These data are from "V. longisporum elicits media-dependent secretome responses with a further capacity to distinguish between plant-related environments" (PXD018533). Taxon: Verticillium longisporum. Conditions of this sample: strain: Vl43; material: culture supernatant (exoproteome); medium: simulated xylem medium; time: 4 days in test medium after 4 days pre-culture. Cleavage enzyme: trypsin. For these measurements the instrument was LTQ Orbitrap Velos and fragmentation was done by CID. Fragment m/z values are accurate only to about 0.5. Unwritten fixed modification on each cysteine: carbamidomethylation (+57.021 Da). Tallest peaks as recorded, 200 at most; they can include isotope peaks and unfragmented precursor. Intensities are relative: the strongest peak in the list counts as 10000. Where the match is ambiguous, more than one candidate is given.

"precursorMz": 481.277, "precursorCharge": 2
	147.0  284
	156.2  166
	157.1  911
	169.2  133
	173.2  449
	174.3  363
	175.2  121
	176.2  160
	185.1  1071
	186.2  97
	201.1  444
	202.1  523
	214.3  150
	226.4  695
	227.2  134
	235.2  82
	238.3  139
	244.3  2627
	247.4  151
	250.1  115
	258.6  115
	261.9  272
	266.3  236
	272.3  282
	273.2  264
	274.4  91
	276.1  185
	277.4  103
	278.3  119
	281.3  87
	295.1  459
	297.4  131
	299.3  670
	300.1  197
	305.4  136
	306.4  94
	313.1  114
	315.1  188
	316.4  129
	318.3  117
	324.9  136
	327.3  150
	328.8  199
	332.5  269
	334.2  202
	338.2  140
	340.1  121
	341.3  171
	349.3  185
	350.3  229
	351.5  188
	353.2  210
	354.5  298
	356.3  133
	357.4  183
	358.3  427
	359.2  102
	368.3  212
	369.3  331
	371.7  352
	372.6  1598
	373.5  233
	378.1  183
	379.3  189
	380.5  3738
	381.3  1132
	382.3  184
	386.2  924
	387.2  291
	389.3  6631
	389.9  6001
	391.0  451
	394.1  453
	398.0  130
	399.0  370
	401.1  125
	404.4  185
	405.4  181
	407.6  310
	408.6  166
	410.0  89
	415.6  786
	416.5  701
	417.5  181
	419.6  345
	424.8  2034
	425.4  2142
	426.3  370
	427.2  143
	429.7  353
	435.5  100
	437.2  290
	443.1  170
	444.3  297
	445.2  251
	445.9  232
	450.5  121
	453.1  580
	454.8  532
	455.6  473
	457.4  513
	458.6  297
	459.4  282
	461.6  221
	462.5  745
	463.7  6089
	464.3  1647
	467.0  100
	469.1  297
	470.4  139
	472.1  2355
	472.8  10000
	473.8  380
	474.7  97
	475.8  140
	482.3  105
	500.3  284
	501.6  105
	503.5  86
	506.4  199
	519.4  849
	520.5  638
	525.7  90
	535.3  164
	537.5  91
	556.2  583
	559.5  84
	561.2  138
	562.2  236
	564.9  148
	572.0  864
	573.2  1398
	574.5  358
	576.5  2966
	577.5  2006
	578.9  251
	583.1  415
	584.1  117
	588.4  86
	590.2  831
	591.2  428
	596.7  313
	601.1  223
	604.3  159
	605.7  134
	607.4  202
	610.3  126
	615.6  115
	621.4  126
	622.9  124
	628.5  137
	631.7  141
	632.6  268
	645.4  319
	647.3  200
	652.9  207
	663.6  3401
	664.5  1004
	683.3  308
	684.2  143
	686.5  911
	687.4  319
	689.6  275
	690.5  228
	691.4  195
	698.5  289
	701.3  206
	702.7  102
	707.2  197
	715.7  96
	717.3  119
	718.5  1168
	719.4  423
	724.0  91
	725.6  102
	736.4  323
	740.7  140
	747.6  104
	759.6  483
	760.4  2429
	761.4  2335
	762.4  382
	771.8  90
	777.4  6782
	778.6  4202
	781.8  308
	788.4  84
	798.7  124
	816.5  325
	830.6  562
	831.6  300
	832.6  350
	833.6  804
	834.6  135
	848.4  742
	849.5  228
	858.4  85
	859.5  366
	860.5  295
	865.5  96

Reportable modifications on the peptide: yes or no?
No modification to report.

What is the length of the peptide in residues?
9 residues.

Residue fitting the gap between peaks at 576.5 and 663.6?
The spacing comes out at 87.1. That corresponds to serine (S), residue mass 87.0.

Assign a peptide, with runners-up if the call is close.
LANSGFKPK (prob. 0.99)

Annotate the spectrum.
157.1: a2, 185.1: b2, 244.3: y2, 299.3: b3, 368.3: b4-H2O, 369.3: b4-NH3, 380.5: y7-H2O²⁺, 386.2: b4, 387.2: b4 M+1, 389.3: y7²⁺, 424.8: y8²⁺, 472.8: prec-H2O²⁺, 519.4: y4, 576.5: y5, 590.2: b6, 591.2: b6 M+1, 645.4: y6-H2O, 663.6: y6, 664.5: y6 M+1, 718.5: b7, 719.4: b7 M+1, 760.4: y7-NH3, 777.4: y7, 778.6: y7 M+1

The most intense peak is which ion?
Ion prec-H2O²⁺ is the peak at m/z 472.8: the whole peptide after loss of water.

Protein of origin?
Peptide hydrolase (HYQ45_002023, A0A8I3AYG8), residues 221 to 229 (other genes whose proteins hold it: 2).

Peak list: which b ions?
b2, b3, b4, b6 and b7.

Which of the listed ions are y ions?
y2, y4, y5, y6, y7 and y8.